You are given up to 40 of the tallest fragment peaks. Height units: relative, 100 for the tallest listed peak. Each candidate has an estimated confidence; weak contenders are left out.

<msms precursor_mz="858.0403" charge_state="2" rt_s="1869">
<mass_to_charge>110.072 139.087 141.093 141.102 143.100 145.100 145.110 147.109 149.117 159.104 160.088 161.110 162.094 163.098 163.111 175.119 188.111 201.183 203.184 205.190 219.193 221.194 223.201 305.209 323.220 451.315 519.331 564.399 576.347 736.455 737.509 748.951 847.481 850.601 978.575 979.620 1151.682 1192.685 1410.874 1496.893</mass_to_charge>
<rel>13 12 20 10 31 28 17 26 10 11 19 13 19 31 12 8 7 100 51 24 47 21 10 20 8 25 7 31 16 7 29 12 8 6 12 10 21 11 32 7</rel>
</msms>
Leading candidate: [iTRAQ8plex]-K[iTRAQ8plex]LEGDLK[iTRAQ8plex] (confidence 0.30); alternatively [iTRAQ8plex]-K[iTRAQ8plex]LEGDIK[iTRAQ8plex] (confidence 0.30); alternatively [iTRAQ8plex]-K[iTRAQ8plex]IEGDLK[iTRAQ8plex] (confidence 0.30)
Measured neutral mass: 1714.066 Da
Matched peaks, taking the likeliest candidate: {"tag ion": 305.21, "y1": 451.32, "y2": 564.40, "b5^2+": 576.35, "y4": 736.46, "b1": 737.51, "y5-H2O": 847.48, "b2": 850.60, "y6": 978.58, "b5": 1151.68}

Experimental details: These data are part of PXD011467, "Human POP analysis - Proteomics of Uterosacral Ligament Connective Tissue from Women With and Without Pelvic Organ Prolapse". The sample was taken from Homo sapiens. Conditions of this sample: material: uterosacral ligament connective tissue. Digestion was done with trypsin. The instrument used was Q Exactive.